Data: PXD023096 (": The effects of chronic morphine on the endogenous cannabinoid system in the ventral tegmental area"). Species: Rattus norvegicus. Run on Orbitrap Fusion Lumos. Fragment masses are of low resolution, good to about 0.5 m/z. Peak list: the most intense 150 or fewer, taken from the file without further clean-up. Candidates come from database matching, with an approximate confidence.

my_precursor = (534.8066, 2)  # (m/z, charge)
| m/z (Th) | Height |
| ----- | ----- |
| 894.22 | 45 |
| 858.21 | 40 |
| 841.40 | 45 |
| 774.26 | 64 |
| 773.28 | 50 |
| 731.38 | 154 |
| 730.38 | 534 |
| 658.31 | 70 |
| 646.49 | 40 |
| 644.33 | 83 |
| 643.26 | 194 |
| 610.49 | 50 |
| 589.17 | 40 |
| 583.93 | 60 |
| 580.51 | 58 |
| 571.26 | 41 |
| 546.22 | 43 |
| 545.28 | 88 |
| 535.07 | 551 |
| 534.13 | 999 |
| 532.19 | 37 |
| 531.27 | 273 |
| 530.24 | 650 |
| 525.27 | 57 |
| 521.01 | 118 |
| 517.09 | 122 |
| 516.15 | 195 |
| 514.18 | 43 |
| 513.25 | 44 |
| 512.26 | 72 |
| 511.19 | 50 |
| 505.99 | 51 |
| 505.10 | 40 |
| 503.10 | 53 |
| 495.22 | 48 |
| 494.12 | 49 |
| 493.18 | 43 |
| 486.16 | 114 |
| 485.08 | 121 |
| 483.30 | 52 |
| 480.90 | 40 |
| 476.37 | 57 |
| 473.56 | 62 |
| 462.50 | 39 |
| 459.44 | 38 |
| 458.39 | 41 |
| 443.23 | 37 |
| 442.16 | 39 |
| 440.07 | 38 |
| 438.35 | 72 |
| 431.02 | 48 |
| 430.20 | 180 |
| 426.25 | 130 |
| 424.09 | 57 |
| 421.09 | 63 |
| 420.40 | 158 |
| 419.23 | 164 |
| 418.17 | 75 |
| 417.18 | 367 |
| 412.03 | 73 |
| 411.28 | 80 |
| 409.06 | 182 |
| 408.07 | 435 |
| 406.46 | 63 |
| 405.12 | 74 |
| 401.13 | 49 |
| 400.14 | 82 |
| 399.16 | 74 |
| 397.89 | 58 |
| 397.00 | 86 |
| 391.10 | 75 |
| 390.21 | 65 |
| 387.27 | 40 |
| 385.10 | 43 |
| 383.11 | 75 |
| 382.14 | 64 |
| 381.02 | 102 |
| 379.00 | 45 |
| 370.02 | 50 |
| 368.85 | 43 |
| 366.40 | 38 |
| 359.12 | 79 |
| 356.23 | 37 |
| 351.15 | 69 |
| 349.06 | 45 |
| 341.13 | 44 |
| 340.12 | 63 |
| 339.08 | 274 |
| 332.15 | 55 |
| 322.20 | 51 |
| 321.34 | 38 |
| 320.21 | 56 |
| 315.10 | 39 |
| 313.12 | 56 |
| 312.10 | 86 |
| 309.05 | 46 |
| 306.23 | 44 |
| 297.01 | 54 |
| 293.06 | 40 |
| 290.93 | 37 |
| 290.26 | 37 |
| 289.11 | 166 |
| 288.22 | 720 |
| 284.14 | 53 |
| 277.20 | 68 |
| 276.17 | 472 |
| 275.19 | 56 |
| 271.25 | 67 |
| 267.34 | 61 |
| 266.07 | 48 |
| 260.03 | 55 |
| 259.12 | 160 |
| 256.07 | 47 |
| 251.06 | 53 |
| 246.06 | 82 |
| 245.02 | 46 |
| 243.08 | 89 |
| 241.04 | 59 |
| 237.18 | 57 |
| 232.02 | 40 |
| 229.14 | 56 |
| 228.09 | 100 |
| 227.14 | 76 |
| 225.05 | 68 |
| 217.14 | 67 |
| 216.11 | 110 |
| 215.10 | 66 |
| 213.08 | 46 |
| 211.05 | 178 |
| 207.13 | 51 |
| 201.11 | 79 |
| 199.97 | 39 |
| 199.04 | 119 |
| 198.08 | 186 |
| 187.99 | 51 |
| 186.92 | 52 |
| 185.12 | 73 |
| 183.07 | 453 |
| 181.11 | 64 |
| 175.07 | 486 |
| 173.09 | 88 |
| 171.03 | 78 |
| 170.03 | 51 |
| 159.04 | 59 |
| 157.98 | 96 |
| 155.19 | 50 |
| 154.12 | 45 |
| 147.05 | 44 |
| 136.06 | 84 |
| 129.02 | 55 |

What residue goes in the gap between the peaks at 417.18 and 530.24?
The residue mass of leucine or isoleucine (L/I) is 113.08, which matches the gap of 113.06.

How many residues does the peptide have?
It has 9 residues.

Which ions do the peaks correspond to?
y1 = 175.07, y2 = 288.22, y3 = 417.18, y4 = 530.24, y6 = 730.38, b2 = 211.05, b3 = 339.08, y3-H2O = 399.16, y3-NH3 = 400.14, y4-H2O = 512.26, y7-NH3 = 841.40, b4-H2O = 408.07, a2 = 183.07, y3 13C = 418.17, y4 13C = 531.27, y6 13C = 731.38

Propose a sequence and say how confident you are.
[-17.0265]-QVQSLLELR (confident)

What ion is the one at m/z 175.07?
m/z 175.07 is y1: the last residue (R), charge 1+.

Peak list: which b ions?
b2 and b3.

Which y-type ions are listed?
y1, y2, y3, y4 and y6.

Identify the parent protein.
1-phosphatidylinositol 4,5-bisphosphate phosphodiesterase beta-3 (Plcb3, Q99JE6), residues 1038 to 1046.